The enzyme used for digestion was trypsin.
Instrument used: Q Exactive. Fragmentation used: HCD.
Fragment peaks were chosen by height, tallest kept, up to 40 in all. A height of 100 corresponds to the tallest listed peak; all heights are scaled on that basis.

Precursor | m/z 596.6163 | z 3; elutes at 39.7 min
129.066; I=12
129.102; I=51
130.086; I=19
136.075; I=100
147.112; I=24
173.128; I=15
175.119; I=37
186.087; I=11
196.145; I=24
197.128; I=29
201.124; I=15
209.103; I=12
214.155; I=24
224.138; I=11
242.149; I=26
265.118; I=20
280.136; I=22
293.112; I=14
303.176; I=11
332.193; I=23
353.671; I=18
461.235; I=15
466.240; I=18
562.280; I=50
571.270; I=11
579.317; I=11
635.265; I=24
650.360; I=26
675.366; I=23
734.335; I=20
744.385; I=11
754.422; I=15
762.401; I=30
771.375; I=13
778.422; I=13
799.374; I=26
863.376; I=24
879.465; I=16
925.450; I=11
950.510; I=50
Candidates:
- AMREM[+15.9949]VEYSLTEGQK (prob. 0.55)
- AM[+15.9949]REMVEYSLTEGQK (prob. 0.45)
Fragment assignments (top candidate):
147.11 y1
332.19 y3
461.24 y4
562.28 y5
675.37 y6
762.40 y7
925.45 y8
635.27 b5
734.34 b6
863.38 b7
129.10 y1-18
130.09 y1-17
744.39 y7-18
571.27 b5-64
799.37 b7-64
173.13 SL-28 internal
186.09 GQ internal
201.12 SL internal
265.12 EY-28 internal
293.11 EY internal
136.08 imm(Y)